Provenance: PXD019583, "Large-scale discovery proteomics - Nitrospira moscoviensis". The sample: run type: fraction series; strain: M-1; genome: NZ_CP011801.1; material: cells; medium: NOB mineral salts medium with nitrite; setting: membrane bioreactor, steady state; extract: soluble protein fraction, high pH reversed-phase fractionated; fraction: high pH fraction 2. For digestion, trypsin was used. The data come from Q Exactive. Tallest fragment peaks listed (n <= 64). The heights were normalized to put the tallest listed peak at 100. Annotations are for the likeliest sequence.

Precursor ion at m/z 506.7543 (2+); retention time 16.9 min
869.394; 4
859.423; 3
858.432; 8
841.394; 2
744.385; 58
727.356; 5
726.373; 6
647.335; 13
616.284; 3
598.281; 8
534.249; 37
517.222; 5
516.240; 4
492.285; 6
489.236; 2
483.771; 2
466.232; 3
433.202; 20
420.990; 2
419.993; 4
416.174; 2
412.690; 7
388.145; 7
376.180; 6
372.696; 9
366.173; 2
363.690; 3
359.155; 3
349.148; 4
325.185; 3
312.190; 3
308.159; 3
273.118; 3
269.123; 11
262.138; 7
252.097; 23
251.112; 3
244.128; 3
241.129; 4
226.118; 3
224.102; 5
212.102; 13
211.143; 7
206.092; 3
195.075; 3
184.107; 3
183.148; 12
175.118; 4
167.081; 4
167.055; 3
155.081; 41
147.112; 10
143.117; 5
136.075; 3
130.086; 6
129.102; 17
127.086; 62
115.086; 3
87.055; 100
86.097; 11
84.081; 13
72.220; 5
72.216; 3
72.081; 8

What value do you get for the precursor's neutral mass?
Neutral mass: 1011.494 Da; formula: (m/z − 1.00728) × 2.

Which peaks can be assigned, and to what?
147.112 → y1
262.138 → y2
376.180 → y3
433.202 → y4
534.249 → y5
647.335 → y6
744.385 → y7
372.696 → y7 2+
858.432 → y8
155.081 → b2
269.123 → b3
366.173 → b4
129.102 → y1-H2O
130.086 → y1-NH3
244.128 → y2-H2O
359.155 → y3-NH3
416.174 → y4-NH3
516.240 → y5-H2O
517.222 → y5-NH3
726.373 → y7-H2O
727.356 → y7-NH3
363.690 → y7-H2O 2+
841.394 → y8-NH3
251.112 → b3-H2O
252.097 → b3-NH3
349.148 → b4-NH3
127.086 → a2
241.129 → a3
183.148 → PL-CO internal
184.107 → PN-CO internal
211.143 → PL internal
212.102 → PN internal
273.118 → TGN internal
312.190 → PLT internal
325.185 → NPL internal
388.145 → TGND internal
598.281 → PLTGND internal
84.081 → immonium K-NH3
86.097 → immonium L/I
87.055 → immonium N

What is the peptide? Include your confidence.
GPNPLTGNDK
Confidence in the match: confident

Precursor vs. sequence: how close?
From the calculated m/z, 506.7565, an error of -4.4 ppm follows.

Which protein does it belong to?
YncE family protein (NITMOv2_4499, A0A0K2GIT7), residues 352 to 361.

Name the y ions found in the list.
y1, y2, y3, y4, y5, y6, y7 and y8.

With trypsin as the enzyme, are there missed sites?
There are none.